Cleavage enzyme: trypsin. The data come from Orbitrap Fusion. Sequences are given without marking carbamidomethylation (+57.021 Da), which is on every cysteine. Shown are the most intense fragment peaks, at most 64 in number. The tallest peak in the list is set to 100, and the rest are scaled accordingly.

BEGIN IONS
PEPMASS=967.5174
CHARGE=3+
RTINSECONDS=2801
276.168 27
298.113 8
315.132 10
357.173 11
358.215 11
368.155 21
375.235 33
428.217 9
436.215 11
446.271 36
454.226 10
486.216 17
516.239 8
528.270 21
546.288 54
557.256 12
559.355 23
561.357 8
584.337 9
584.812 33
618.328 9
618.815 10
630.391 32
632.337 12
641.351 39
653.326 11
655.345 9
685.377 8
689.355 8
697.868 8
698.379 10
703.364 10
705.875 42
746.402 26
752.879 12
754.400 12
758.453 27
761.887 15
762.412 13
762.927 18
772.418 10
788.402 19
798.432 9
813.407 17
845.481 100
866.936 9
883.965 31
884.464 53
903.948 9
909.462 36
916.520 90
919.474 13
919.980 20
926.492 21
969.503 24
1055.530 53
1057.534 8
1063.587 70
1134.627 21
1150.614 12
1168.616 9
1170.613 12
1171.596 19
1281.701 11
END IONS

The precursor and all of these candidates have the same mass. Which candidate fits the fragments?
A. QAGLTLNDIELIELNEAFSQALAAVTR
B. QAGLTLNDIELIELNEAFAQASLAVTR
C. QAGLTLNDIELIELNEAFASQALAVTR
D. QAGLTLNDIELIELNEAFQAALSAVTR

QAGLTLNDIELIELNEAFASQALAVTR, choice C. Matched b and y ions: 16 for A, 17 for B, 19 for C and 15 for D.

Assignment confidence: 99%
Labelled peaks: {"y2": 276.168, "int(NEA)": 315.132, "y3": 375.235, "y4": 446.271, "b5-NH3": 454.226, "int(ELNE)": 486.216, "y5": 559.355, "b6": 584.337, "y6": 630.391, "y12++": 632.337, "y13++": 689.355, "b7": 698.379, "y7": 758.453, "b8": 813.407, "y8": 845.481, "b9-NH3": 909.462, "y9": 916.520, "b9": 926.492, "b10": 1055.530, "y10": 1063.587, "y11": 1134.627, "b11-H2O": 1150.614, "b11": 1168.616, "b12": 1281.701}